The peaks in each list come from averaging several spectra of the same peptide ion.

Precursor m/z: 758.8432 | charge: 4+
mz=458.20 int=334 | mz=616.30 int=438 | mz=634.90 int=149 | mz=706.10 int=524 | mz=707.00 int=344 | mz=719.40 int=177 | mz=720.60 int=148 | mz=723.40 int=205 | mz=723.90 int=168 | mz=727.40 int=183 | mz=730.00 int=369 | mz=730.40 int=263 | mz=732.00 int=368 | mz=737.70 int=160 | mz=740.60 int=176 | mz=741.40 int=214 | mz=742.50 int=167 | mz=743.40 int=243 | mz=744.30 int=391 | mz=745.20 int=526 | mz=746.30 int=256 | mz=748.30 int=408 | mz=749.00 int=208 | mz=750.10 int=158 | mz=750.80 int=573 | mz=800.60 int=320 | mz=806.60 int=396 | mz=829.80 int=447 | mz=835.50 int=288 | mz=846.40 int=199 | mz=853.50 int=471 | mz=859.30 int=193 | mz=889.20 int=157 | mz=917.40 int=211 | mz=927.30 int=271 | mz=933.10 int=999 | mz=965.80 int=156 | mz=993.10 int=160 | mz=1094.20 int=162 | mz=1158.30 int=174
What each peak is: 933.10 (y27^3) | 745.20 (y7) | 706.10 (b20^3) | 616.30 (y6) | 806.60 (b23^3) | 730.00 (b21^3) | 458.20 (y4) | 835.50 (b24^3) | 746.30 (y7 iso1) | 917.40 (y9) | 846.40 (y8) | 859.30 (b25^3 or b8-17) | 727.40 (y7-18) | 1158.30 (y23^2) | 1094.20 (b21^2) | 993.10 (y19^2) | 889.20 (y26^3) | 965.80 (y28^3) | 634.90 (b18^3)
Rank 1: HVMNVHASGDASHTARDDVDATESAPADR
Chance of being right: 0.99
Elemental formula: C121H190N42O48S | Calculated monoisotopic mass: 3031.3438 Da | Matched intensity: 50% | Cleavages seen: 12 of 28

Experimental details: Sample organism: Rattus norvegicus. Fragmentation: CID. Fragments were measured at unit resolution, so match them within 0.5 m/z.